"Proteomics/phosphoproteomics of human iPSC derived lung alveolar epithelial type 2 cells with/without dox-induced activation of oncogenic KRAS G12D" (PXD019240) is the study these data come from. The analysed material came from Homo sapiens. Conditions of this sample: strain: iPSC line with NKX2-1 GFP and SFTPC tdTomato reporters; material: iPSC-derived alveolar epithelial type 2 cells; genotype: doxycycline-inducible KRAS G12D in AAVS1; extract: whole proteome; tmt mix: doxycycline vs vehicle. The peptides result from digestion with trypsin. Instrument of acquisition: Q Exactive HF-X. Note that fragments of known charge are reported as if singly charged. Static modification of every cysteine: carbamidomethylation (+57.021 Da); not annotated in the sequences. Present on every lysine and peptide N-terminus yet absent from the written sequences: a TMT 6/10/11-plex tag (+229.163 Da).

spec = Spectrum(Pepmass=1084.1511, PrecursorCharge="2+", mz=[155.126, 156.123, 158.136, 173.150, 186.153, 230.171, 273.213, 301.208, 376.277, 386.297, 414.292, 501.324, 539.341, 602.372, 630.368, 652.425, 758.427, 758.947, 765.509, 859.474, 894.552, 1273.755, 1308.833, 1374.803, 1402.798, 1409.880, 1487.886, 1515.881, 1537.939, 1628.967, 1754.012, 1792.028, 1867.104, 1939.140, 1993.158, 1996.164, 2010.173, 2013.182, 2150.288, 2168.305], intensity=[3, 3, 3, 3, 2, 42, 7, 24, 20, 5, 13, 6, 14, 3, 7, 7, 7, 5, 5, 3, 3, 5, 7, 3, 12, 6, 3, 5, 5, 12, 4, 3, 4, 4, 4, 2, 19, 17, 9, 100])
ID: AISEQTGKELLYK
P(correct): 99%
Competing matches: none
Modifications: only the fixed ones; Formula: C90[13C]12H170N19[15N]3O28; Calculated monoisotopic mass: 2166.2869 Da; Precursor mass error: +0.4 ppm; Intensity explained: 57%; Cleavages seen: 11 of 12; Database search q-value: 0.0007; Species: Homo sapiens; Observed mass: 2166.288 Da; Residues the ladder does not order: G7-K8
Fragment ions: y1 +K = 376.28 | y2 +Y = 539.34 | y3 +L = 652.43 | y4 +L = 765.51 | y5 +E = 894.55 | y7 +GK = 1308.83 | y8 +T = 1409.88 | y9 +Q = 1537.94 | y11 +SE = 1754.01 | y12 +I = 1867.10 | b1 +A = 301.21 | b2 +I = 414.29 | b3 +S = 501.32 | b4 +E = 630.37 | b5 +Q = 758.43 | b6 +T = 859.47 | b8 +GK = 1273.76 | b9 +E = 1402.80 | b10 +L = 1515.88 | b11 +L = 1628.97 | b12 +Y = 1792.03 | a1 = 273.21 | a2 = 386.30 | a4 = 602.37 | a9 = 1374.80 | a10 = 1487.89 | cleaved tag = 230.17